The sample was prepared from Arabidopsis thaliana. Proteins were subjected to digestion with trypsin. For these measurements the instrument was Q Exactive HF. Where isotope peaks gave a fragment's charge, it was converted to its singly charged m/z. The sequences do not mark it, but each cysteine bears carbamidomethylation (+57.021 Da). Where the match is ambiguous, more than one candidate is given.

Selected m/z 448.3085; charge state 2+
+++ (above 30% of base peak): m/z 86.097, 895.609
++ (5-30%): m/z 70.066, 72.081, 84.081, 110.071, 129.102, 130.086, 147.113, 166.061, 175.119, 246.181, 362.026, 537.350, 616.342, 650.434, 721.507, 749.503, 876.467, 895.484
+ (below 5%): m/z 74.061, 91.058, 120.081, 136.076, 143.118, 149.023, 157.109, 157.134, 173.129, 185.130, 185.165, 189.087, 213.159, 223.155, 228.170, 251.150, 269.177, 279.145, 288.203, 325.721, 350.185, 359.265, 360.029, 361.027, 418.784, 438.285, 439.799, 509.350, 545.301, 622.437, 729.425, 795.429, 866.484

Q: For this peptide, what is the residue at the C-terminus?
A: Residue: lysine (K).

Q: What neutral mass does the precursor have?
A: First m/z − 1.00728, then × 2: 894.602 Da.

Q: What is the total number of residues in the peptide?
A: 8 amino acid residues.

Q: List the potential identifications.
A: RPALVLVK (prob. 0.95)

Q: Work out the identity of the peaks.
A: 70.07 imm(P), 72.08 imm(V), 84.08 imm(K-NH3), 86.10 imm(L/I), 129.10 y1-H2O, 130.09 y1-NH3, 147.11 y1, 157.13 int. AL-CO, 185.13 int. AL, 185.17 int. LV-CO, 213.16 int. LV, 228.17 y2-H2O, 246.18 y2, 269.18 b5++, 325.72 b6++, 359.27 y3, 438.29 b4, 439.80 precursor-NH3++, 537.35 b5, 622.44 a6, 650.43 b6, 721.51 a7, 749.50 b7, 895.61 precursor

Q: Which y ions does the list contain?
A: y1, y2 and y3.